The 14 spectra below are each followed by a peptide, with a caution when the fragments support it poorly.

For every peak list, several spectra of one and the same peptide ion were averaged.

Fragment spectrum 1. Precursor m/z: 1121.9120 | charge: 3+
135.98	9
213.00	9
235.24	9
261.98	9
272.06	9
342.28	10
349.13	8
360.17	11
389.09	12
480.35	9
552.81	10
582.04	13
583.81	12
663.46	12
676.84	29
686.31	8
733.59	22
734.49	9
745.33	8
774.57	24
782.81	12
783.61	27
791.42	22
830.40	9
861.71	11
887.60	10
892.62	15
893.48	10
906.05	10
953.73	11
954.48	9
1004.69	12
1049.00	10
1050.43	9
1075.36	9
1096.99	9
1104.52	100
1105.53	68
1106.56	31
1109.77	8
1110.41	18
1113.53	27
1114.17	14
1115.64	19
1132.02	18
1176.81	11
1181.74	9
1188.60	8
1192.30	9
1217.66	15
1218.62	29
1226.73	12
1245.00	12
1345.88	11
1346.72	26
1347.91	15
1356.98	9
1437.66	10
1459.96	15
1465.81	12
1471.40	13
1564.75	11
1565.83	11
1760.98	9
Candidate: AALEMFKPGEYDLVLLDIQLPDMTGLDISR [0.90]
Chemical formula: C151H243N35O47S2
Peak assignments:
261.98 y2
892.62 y8
1104.52 y10
552.81 y10 2+
1217.66 y11
1345.88 y12
663.46 b6
791.42 b7
676.84 b12 2+
1465.81 b13
733.59 b13 2+
1564.75 b14
953.73 b17 2+
1437.66 b26 2+ or a13
135.98 Imm-Y
893.48 y8 isotope
1105.53 y10 isotope
1565.83 b14 isotope

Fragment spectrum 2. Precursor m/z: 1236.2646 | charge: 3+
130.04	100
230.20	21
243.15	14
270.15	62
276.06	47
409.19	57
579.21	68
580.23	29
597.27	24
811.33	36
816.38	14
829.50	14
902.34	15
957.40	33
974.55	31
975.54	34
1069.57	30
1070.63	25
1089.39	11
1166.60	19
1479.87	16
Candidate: NMSTYVDYIINQIDSDNKLGVGSDDTVAVGIVYQ [0.60]
Peak assignments:
409.19 y3
579.21 y5
975.54 y19 2+
597.27 b5
811.33 b7
974.55 b8
130.04 y1-NH3
957.40 b8-NH3
1069.57 b9-H2O
1479.87 y15 or b27 2+
1070.63 b9-H2O isotope

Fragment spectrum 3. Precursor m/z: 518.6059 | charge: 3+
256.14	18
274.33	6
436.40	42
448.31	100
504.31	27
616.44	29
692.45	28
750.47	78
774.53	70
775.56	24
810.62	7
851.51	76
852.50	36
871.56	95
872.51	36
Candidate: NTGNPQAPGTLIGASR [0.60]
Peak assignments:
616.44 y6
774.53 y8
871.56 y9
436.40 y9 2+
256.14 b3-NH3
775.56 y8 isotope
872.51 y9 isotope

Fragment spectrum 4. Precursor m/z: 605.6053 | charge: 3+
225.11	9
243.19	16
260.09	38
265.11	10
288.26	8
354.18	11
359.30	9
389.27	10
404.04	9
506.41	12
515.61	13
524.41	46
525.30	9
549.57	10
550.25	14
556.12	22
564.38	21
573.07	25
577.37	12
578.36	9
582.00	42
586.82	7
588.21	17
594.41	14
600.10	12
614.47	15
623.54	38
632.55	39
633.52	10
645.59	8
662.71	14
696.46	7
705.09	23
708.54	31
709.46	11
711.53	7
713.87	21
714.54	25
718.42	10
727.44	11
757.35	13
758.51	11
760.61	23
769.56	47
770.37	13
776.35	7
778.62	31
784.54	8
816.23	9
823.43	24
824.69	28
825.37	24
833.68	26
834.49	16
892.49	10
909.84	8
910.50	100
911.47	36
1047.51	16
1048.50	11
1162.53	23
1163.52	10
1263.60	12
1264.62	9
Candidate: MQEYTN(deam)HSDTTFALR [0.99]
Chemical formula: C77H115N21O28S
Peak assignments:
288.26 y2
359.30 y3
506.41 y4
708.54 y6
823.43 y7
910.50 y8
1047.51 y9
524.41 y9 2+
1162.53 y10
582.00 y10 2+
1263.60 y11
632.55 y11 2+
713.87 y12 2+
778.62 y13 2+
260.09 b2
389.27 b3
892.49 y8-H2O
623.54 y11-H2O 2+
769.56 y13-H2O 2+
709.46 y6 isotope
911.47 y8 isotope
1048.50 y9 isotope
1163.52 y10 isotope
1264.62 y11 isotope

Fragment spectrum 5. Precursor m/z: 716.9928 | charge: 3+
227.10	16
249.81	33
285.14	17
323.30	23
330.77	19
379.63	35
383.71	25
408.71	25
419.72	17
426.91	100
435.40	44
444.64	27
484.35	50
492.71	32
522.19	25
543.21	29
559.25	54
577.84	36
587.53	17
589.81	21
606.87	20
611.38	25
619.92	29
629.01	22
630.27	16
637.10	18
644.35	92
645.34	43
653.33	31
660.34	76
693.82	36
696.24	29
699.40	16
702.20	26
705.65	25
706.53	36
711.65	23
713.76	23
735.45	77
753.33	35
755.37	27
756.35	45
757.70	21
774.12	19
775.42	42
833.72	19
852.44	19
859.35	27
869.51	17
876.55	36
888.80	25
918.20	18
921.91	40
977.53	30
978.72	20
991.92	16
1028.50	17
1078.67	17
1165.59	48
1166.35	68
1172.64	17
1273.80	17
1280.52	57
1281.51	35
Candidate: REKDDPQN(deam)STTTDTGETPR [0.99]
Chemical formula: C84H137N27O39
Peak assignments:
559.25 y5
660.34 y6
330.77 y6 2+
775.42 y7
876.55 y8
977.53 y9
1078.67 y10
1165.59 y11
1280.52 y12
753.33 y14 2+
644.35 b5
869.51 b7
435.40 b7 2+
492.71 b8 2+
1172.64 b10
888.80 b16 2+
852.44 b7-NH3
577.84 b10-H2O 2+
859.35 y8-NH3 or y16-H2O 2+
645.34 b5 isotope
978.72 y9 isotope
1281.51 y12 isotope

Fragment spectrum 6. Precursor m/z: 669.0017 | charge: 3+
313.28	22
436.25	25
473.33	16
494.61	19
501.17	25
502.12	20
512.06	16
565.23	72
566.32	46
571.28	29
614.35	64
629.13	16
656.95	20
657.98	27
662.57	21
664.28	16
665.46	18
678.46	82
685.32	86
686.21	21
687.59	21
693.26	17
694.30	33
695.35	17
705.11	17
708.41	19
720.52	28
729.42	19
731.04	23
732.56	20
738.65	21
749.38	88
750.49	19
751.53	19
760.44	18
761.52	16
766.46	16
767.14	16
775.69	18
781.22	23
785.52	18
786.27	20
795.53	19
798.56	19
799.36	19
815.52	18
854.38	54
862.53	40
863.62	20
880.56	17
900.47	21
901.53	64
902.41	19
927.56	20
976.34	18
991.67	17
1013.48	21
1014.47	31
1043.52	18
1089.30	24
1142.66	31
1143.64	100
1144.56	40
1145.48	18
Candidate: KALTEAN(deam)GDIELAIENM(ox)R [0.99]
Chemical formula: C83H141N23O32S
Peak assignments:
436.25 y3
565.23 y4
678.46 y5
749.38 y6
862.53 y7
991.67 y8
313.28 b3
614.35 b6
729.42 b7
901.53 b9
1014.47 b10
1143.64 b11
629.13 b12 2+
785.52 b15 2+
750.49 y6 isotope
863.62 y7 isotope
902.41 b9 isotope
1144.56 b11 isotope

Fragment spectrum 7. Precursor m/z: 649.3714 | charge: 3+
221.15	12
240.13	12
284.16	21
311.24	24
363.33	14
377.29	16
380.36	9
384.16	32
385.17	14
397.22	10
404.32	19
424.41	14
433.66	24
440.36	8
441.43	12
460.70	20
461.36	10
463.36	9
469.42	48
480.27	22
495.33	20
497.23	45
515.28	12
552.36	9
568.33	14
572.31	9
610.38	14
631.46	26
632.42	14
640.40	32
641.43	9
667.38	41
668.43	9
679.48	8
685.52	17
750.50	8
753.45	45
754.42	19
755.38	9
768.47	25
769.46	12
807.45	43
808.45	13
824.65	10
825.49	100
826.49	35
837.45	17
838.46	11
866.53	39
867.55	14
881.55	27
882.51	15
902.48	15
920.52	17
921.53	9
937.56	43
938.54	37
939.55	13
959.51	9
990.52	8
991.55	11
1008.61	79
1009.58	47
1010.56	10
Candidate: KTFQEIL(+6)AALGTGDAL(+6)ASK [0.99]
Chemical formula: C74[13C]12H144N22O28
Peak assignments:
424.41 y4
495.33 y5
610.38 y6
667.38 y7
768.47 y8
825.49 y9
377.29 b3
866.53 b7
937.56 b8
469.42 b8 2+
1008.61 b9
640.40 b12 2+
552.36 b10-H2O 2+
920.52 b8-NH3 or y10-H2O
991.55 y11-H2O or b9-NH3
668.43 y7 isotope
769.46 y8 isotope
826.49 y9 isotope
867.55 b7 isotope

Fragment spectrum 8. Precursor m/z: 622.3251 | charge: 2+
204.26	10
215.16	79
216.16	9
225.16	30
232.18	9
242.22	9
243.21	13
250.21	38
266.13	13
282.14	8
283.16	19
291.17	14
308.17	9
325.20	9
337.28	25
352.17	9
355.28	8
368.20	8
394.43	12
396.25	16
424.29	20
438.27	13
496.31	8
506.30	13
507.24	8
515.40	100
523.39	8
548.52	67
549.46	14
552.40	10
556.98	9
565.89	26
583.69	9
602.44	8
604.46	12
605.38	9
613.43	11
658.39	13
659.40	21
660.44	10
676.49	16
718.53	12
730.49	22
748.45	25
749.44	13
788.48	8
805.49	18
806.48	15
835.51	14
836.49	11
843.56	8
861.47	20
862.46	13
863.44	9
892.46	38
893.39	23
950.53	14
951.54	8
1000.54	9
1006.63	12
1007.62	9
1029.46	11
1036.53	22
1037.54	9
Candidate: LTHGSPVNFSGK [0.99]
Chemical formula: C55H86N16O17
Peak assignments:
204.26 y2
291.17 y3
438.27 y4
552.40 y5
748.45 y7
835.51 y8
892.46 y9
1029.46 y10
515.40 y10 2+
565.89 y11 2+
215.16 b2
352.17 b3
496.31 b5
788.48 b8-H2O
613.43 precursor-H2O 2+
749.44 y7 isotope
893.39 y9 isotope

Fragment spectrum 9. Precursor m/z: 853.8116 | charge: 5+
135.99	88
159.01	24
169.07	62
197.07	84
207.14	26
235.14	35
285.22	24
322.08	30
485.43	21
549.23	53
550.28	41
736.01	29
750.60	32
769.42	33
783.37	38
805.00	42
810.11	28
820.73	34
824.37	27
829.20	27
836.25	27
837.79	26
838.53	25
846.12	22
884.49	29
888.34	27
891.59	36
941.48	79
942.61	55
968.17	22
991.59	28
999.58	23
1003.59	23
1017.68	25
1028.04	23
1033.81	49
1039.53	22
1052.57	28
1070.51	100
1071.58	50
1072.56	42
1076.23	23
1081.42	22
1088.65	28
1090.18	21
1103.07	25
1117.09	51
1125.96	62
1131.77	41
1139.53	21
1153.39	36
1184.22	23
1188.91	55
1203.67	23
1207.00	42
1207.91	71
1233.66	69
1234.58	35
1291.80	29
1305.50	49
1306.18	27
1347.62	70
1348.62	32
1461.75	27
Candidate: FSLGAGVGVVEHPYKDYDTDVYPVPVINYEGDNFWFR [0.90]
Chemical formula: C201H278N46O58
Peak assignments:
322.08 y2
769.42 y5
884.49 y6
941.48 y7
1070.51 y8
1233.66 y9
1347.62 y10
235.14 b2
968.17 b18 2+
1076.23 b20 2+
1125.96 b21 2+
1207.00 b22 2+
837.79 b23 3+
1052.57 y8-H2O
207.14 a2
829.20 b16 2+ or y13 2+
1305.50 b24 2+ or y21 2+
135.99 Imm-Y
159.01 Imm-W
942.61 y7 isotope
1071.58 y8 isotope
1234.58 y9 isotope
1348.62 y10 isotope

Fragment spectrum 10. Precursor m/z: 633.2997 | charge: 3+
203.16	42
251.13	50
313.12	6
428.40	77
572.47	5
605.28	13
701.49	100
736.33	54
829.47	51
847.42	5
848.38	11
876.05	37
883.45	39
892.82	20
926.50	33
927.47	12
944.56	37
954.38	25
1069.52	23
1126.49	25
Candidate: FMGRDEFADGASYL(+6)QGK [0.99]
Chemical formula: C77[13C]6H122N22O27S
Peak assignments:
701.49 y6
829.47 y8
944.56 y9
876.05 y16 2+
736.33 b6
883.45 b7
954.38 b8
1069.52 b9
1126.49 b10
847.42 b15 2+
251.13 a2

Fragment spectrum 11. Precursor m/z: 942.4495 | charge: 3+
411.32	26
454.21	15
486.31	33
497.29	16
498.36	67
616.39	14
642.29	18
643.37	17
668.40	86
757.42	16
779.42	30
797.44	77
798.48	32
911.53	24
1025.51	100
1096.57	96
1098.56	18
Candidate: GVC(cam)TLEDLAEQGIDDLADIEGL(+6)TDEK [0.60]
Peak assignments:
668.40 y6
797.44 y7
1025.51 y9
1096.57 y10
642.29 b6-H2O
757.42 b7-H2O
798.48 y7 isotope

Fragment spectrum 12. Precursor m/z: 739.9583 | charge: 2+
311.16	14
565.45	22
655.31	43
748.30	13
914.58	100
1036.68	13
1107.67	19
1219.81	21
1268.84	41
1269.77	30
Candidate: PLQLLAYHVALIK [0.90]
Chemical formula: C72H119N17O16
Peak assignments:
914.58 y8
1268.84 y11
565.45 b5
1219.81 b11
311.16 a3
1269.77 y11 isotope

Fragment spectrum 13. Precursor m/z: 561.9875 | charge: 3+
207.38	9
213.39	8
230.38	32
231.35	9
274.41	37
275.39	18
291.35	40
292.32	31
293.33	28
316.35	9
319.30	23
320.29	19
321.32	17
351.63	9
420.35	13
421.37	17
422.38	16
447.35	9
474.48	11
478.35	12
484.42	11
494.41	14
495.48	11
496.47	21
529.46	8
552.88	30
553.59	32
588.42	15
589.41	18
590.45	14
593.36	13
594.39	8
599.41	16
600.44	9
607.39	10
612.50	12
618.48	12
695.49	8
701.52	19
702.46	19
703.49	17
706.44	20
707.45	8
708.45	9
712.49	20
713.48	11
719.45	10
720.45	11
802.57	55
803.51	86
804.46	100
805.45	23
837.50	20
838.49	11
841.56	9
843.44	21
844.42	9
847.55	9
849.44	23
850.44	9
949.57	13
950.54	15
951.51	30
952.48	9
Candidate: KVVITATQML(+6)DSMIK [0.90]
Chemical formula: C67[13C]6H132N18O22S2
Peak assignments:
478.35 y4
593.36 y5
712.49 y6
843.44 y7
612.50 b6
841.56 b8
421.37 b8 2+
844.42 y7 isotope

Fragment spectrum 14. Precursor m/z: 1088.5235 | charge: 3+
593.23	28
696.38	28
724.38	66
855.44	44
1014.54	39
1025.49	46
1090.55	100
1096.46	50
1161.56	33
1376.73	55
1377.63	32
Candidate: EAEGSHIMLGAQNVDLN(deam)LSGAFTGETSAAMLK [0.35] or EAEGSHIMLGAQN(deam)VDLNLSGAFTGETSAAMLK [0.25]
The site of the modification is ambiguous.
Peak assignments, taking the likeliest candidate:
724.38 b7
855.44 b8
1025.49 b10
1096.46 b11
593.23 b6-H2O
696.38 a7

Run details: The sample was obtained from Escherichia coli. Which fragmentation method? HCD. The fragment scans are low resolution (about ±0.5 m/z).